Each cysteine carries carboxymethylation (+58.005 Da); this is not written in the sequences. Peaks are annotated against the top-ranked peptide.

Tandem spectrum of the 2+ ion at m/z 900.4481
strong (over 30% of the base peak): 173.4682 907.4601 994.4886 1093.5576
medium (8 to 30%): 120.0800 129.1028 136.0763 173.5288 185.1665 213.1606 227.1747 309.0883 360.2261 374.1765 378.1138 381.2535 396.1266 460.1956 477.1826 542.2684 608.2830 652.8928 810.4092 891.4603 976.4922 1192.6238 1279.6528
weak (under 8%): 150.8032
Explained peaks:
imm. F	120.0800
y1-H2O	129.1028
a2	185.1665
b2	213.1606
y3	360.2261
b3	374.1765
internal CFS-H2O	378.1138
internal CFS	396.1266
b5	608.2830
y7	810.4092
y8	907.4601
y9	994.4886
y10	1093.5576
y11	1192.6238
y12	1279.6528
Candidate sequences:
- LVCFSVVSPSSFENVK (secure, 99%)
Mods: only the fixed ones; Chemical formula: C81H126N18O26S; Monoisotopic mass: 1798.8811 Da; Error: +0.3 ppm; Matched intensity: 63%; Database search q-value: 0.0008; Species: Homo sapiens; Measured neutral mass: 1798.882 Da; Order not shown by the fragments: L1-V2, S10-E13, N14-K16

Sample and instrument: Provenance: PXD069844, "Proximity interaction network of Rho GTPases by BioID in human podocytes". Derived from Homo sapiens. The sample: material: immortalized podocytes, streptavidin pulldown; treatment: BioID bait Cdc42; genotype: wild type. Proteins were proteolysed with trypsin. The mass spectrometer used for acquisition was Orbitrap Fusion.